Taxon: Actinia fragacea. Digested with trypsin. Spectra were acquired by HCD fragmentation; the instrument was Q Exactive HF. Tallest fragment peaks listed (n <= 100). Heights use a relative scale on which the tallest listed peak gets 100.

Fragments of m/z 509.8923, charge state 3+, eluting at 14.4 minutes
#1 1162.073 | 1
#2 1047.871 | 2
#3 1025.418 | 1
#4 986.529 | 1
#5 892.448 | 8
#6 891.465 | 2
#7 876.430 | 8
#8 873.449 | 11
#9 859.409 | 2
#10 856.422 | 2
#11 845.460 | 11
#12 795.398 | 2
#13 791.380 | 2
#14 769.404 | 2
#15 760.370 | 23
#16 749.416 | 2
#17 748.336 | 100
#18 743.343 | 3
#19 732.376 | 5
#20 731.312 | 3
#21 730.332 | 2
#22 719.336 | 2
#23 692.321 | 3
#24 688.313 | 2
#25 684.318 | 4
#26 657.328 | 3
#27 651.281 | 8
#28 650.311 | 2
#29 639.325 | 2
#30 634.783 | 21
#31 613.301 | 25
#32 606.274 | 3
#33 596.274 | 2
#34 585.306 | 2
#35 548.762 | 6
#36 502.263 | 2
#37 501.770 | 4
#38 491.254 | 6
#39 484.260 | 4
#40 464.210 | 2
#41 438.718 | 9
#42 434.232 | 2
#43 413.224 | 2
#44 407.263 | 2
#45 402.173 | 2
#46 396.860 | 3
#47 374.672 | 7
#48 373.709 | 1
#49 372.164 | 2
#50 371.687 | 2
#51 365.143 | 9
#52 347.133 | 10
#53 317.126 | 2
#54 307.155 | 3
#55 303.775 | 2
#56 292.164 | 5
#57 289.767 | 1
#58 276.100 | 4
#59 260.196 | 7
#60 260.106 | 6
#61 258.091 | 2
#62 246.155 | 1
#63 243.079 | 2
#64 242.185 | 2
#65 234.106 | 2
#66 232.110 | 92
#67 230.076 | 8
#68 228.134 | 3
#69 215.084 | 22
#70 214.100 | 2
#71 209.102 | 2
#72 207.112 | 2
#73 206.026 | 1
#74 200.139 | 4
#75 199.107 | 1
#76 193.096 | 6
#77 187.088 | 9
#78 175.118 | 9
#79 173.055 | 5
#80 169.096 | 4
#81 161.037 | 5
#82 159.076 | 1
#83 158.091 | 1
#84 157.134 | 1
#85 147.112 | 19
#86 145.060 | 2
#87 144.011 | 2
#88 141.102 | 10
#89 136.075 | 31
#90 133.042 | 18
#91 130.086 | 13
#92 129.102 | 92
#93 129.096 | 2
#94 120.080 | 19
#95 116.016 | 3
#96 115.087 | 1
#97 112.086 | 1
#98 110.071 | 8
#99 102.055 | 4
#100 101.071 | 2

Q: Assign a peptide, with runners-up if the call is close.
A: C[Carbamidomethyl]VGDGYKPC[Carbamidomethyl]GSTAR
Assignment confidence: confident
Next best: n/a

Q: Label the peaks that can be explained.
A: imm. R-NH3 112.086, a1 133.042, imm. Y 136.075, GS internal 145.060, y1-NH3 158.091, GD internal 173.055, y1 175.118, GDG internal 230.076, a2 232.110, y2 246.155, PC[Carbamidomethyl] internal 258.091, b2 260.106, YK internal 292.164, b3 317.126, y7²⁺ 374.672, y4 434.232, y8²⁺ 438.718, DGYK internal 464.210, y5 491.254, y10²⁺ 548.762, y11²⁺ 606.274, y12²⁺ 634.783, y6 651.281, y13²⁺ 684.318, y7-H2O 730.332, y7-NH3 731.312, y7 748.336, y8-NH3 859.409, y8 876.430

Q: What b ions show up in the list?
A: b2 and b3.